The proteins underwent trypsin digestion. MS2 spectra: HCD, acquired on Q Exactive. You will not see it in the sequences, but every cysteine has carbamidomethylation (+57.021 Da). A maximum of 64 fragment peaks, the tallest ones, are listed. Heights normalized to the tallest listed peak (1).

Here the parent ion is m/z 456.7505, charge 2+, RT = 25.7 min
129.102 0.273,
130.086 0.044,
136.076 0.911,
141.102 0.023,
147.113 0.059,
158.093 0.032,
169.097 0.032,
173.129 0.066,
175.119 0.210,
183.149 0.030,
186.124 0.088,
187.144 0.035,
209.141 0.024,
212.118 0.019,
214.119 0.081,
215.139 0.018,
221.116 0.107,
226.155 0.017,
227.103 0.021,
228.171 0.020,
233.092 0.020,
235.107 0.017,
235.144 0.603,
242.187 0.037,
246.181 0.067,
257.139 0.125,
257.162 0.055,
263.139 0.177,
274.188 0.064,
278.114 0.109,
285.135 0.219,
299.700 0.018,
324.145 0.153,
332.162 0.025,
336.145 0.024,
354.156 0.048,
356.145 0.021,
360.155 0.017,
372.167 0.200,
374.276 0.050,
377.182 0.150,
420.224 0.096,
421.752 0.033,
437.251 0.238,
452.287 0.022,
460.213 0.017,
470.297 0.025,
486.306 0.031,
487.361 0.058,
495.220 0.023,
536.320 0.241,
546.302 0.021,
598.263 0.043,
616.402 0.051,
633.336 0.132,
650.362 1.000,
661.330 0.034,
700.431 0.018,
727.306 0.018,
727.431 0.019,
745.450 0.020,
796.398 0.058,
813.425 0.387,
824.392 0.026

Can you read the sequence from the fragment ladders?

The precursor at m/z 456.7505, charge 2+, has a neutral mass of 911.486 Da.

The y series is read from the C-terminus and starts from water plus a proton (19.018):
y1 175.119: +156.101 = R
y2 274.188: +99.069 = V
y3 437.251: +163.063 = Y
y4 536.320: +99.069 = V
y5 650.362: +114.042 = N
y6 813.425: +163.063 = Y
How far from the last y ion to MH+? 99.07 = V

Beginning at a proton (1.007), read the b ions from the N-terminus:
b2 263.139: +262.132 = maybe V + Y; order not shown
b3 377.182: +114.043 = N

The spectrum is assigned to VYNVYVR, calculated mass 911.487 Da.

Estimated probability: 0.99
Annotation:
y5 650.362
immonium Y 136.076
a2 235.144
y6 813.425
y4 536.320
y3 437.251
y1 175.119
b2 263.139
b3 377.182
y5-17 633.336
int. YN 278.114
y3-17 420.224
int. NV-28 186.124
int. NV 214.119
y2 274.188
y6-17 796.398
y2-17 257.162
y1-17 158.093
b3-17 360.155